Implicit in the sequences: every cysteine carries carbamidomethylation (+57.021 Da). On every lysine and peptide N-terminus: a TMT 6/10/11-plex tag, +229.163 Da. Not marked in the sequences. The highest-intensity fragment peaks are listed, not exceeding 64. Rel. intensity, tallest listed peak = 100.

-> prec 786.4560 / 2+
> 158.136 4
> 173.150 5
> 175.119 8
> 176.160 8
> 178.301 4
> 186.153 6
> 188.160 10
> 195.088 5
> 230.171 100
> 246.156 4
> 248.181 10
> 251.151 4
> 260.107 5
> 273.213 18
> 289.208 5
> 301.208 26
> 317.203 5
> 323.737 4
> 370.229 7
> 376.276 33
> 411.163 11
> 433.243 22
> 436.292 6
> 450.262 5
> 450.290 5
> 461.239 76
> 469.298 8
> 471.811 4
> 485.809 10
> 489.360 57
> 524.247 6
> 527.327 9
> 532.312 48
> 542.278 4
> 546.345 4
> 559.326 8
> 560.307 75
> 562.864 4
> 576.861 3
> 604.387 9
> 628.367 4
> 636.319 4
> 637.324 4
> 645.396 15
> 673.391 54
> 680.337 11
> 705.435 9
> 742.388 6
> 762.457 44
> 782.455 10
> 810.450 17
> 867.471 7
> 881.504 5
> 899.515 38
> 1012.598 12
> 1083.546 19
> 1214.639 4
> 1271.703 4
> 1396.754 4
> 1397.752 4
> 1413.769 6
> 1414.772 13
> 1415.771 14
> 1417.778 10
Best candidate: ACVIHGTDLK - 0.99
Elemental formula: C63[13C]8H120N16[15N]2O19S; Source protein: Sodium/potassium-transporting ATPase subunit alpha-3 (Atp1a3, Q6PIC6)
Ions assigned: 230.171 = intact tag, 461.239 = b2, 560.307 = b3, 489.360 = y2, 673.391 = b4, 532.312 = a3, 762.457 = y5, 899.515 = y6, 376.276 = y1, 301.208 = b1, 433.243 = a2, 1083.546 = b8, 273.213 = a1, 810.450 = b5, 645.396 = a4, 1012.598 = y7, 411.163 = internal HGTD, 782.455 = a5, 705.435 = y4, 604.387 = y3, 867.471 = b6, 260.107 = internal CV, 195.088 = internal HG, 881.504 = y6-H2O, 450.262 = y6++, 251.151 = internal IH, 542.278 = b8++, 1271.703 = y9

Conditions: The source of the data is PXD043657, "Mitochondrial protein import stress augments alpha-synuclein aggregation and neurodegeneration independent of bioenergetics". This one is from Mus musculus. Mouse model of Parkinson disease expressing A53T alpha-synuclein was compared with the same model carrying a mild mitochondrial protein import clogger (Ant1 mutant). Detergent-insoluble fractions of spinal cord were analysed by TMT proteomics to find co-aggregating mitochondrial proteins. Recorded for this sample: material: spinal cord, Triton X-100 insoluble fraction; extract: 0.5% Triton X-100 insoluble fraction. Cleaved with trypsin. Instrument = Orbitrap Fusion Lumos.